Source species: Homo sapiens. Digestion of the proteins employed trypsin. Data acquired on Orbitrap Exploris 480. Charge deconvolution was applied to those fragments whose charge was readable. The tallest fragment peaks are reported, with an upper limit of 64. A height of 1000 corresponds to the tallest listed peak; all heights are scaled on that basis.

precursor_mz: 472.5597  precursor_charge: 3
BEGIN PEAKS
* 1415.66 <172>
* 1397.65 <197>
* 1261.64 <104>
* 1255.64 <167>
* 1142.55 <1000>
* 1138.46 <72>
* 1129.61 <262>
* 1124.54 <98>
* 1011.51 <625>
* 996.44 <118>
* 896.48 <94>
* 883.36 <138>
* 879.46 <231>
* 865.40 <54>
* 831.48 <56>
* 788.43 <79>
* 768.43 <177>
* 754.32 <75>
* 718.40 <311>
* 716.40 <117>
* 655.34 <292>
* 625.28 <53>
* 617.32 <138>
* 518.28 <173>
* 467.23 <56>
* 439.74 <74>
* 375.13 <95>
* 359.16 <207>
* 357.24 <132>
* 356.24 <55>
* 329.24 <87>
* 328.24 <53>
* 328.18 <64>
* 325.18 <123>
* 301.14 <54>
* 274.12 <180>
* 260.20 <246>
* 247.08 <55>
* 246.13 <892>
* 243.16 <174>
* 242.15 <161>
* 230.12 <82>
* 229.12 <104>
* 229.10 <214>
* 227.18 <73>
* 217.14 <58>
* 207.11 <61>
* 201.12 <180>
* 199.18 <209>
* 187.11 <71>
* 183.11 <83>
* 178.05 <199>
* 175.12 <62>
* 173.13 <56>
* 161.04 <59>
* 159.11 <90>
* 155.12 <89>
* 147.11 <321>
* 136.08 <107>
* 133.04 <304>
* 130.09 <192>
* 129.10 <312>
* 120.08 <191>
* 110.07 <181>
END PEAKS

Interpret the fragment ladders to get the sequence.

The precursor ion (m/z 472.5597, charge 3+) has a neutral mass of 1414.657 Da.

y series, reading in from the C-terminus, initial value water plus a proton (19.018):
y1 147.11: +128.09 = K
y2 260.20: +113.09 = L/I
y4 518.28: +258.08 = maybe E + E
y5 655.34: +137.06 = H
y6 768.43: +113.09 = L/I
y7 896.48: +128.05 = Q
y8 1011.51: +115.03 = D
y9 1142.55: +131.04 = M
y10 1255.64: +113.09 = L/I
MH+ - last y ion: 160.02 = C(+57.02)

What the steps support is C(+57.02)LMDQLH[258.08 Da]LK; they leave the rest open. I and L are not distinguished.

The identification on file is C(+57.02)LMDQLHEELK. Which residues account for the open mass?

258.08: EE, 258.085 by calculation
Calculated mass 1414.658 Da; observed 1414.657 Da.

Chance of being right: 99%
Peaks accounted for: 110.07: Imm-H; 129.10: y1-H2O+; 130.09: y1-NH3+; 133.04: a1+; 147.11: y1+; 242.15: int. QL; 246.13: a2+; 247.08: int. MD; 260.20: y2+; 274.12: b2+; 375.13: int. MDQ; 439.74: y7-H2O++; 518.28: y4+; 655.34: y5+; 768.43: y6+; 879.46: y7-NH3+; 896.48: y7+; 1011.51: y8+; 1124.54: y9-H2O+; 1138.46: b9-H2O+; 1142.55: y9+; 1255.64: y10+; 1415.66: precursor+